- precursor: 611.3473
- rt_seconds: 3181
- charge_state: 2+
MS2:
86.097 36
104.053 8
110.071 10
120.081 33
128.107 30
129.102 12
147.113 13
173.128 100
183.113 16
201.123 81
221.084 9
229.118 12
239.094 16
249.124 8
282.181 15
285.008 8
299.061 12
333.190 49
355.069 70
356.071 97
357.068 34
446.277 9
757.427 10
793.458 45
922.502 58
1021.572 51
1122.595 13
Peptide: VTVESFLIWK
Certainty: confident
Modified residues: none | Calculated mass: 1220.6805 Da | Bonds covered: 6 of 9 | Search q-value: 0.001 | Protein's organism: Nezara viridula | Order not fixed by the main ion series: V1-T2, S5-L7
Peaks accounted for:
86.10  imm L/I
120.08  imm F
129.10  y1-H2O+
147.11  y1+
173.13  a2+
183.11  b2-H2O+
201.12  b2+
229.12  int VE
282.18  b3-H2O+
333.19  y2+
446.28  y3+
793.46  y6+
922.50  y7+
1021.57  y8+

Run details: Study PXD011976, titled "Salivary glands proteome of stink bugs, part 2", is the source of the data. Organism: Nezara viridula. Sample conditions: material: salivary glands; sex and stage: mature female; extract: soluble protein extract, trypsin digest. The protease here was trypsin. The mass spectrometer used for acquisition was Q Exactive Plus.